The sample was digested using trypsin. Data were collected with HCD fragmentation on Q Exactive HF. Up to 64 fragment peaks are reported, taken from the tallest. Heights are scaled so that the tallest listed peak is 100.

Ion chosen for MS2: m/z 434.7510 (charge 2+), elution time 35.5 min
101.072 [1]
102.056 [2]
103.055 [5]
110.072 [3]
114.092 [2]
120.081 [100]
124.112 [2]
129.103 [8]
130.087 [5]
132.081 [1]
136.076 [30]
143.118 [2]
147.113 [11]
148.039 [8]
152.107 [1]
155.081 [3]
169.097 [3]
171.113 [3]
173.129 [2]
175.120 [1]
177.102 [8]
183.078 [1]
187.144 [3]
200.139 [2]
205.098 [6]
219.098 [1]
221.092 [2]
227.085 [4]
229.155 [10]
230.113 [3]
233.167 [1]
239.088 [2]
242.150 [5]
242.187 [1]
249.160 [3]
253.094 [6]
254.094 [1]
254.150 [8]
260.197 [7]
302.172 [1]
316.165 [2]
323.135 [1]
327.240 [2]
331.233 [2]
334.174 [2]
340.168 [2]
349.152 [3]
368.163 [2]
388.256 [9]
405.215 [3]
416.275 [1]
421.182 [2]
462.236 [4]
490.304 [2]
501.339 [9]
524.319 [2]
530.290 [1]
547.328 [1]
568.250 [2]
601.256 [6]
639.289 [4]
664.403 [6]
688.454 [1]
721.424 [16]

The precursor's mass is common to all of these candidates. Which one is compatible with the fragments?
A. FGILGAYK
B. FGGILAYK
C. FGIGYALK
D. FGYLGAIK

Candidate D: FGYLGAIK. A count of matched b and y ions gives 4 for A, 4 for B, 6 for C and 9 for D.

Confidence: very strong, 99%
Fragment annotation:
147.113: y1
260.197: y2
331.233: y3
388.256: y4
501.339: y5
664.403: y6
721.424: y7
205.098: b2
368.163: b3
129.103: y1-H2O
130.087: y1-NH3
242.187: y2-H2O
177.102: a2
340.168: a3
143.118: internal LG-CO
171.113: internal LG
221.092: internal GY
242.150: internal LGA
334.174: internal GYL
405.215: internal YLGA
120.081: F immonium
136.076: Y immonium